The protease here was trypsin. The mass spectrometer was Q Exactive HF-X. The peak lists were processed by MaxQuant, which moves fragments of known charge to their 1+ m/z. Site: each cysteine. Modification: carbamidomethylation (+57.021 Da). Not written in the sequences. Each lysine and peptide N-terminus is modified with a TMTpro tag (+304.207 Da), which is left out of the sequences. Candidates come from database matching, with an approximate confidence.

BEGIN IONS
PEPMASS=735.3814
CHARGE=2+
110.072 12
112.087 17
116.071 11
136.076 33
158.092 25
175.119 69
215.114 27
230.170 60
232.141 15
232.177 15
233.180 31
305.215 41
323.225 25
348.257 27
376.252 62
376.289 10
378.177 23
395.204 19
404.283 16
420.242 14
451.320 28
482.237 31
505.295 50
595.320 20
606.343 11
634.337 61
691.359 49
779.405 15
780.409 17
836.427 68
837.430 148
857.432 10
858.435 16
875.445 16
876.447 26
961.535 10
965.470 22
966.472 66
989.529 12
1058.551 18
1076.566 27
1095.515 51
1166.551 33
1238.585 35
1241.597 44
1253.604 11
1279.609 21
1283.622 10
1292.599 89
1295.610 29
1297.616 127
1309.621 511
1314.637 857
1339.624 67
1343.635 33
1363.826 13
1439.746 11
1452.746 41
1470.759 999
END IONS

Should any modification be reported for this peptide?
No.

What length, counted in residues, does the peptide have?
Peptide length = 11 residues.

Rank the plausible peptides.
AEEGPSLSYGR
Estimated confidence: almost certain
Not ruled out: nothing close

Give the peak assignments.
112.087  imm. R-NH3
136.076  imm. Y
158.092  y1-NH3
175.119  y1
215.114  y2-NH3
232.141  y2
305.215  tag ion
348.257  a1
376.252  b1
378.177  y3-NH3
395.204  y3
482.237  y4
505.295  b2
595.320  y5
606.343  a3
634.337  b3
691.359  b4
779.405  y7
836.427  y8
857.432  b6-H2O
875.445  b6
965.470  y9

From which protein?
Matrin-3 (MATR3, A0A9F2QXG2), residues 149 to 159.

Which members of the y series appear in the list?
y1, y2, y3, y4, y5, y7, y8 and y9.

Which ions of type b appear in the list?
b1, b2, b3, b4 and b6.

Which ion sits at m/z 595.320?
Peak at m/z 595.320, assigned y5: the last 5 residues (LSYGR), charge 1+.